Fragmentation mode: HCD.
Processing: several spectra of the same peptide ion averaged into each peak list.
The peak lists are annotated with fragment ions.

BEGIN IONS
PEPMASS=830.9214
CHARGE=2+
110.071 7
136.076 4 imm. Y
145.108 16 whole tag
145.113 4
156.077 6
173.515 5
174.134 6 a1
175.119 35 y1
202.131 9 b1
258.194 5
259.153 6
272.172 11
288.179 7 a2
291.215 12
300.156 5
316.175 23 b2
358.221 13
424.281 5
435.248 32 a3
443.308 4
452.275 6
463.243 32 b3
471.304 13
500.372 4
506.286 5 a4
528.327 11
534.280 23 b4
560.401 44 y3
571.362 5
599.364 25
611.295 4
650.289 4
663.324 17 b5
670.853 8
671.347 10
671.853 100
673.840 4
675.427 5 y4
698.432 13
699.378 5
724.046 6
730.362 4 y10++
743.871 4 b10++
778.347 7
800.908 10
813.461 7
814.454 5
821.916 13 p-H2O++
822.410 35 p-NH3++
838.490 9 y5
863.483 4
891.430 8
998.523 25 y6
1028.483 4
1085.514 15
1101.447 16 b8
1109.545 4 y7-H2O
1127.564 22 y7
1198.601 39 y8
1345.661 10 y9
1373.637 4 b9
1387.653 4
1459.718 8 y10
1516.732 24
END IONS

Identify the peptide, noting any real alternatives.
(itraq4)-GNFAEC(cam)YDK(itraq4)IR [very strong, 99%]

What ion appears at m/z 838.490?
m/z 838.490 is identified as y5, representing the last 5 residues (YDKIR), charge 1+.

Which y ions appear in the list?
y1, y3, y4, y5, y6, y7, y8, y9 and y10.

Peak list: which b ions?
b1, b2, b3, b4, b5, b8, b9 and b10.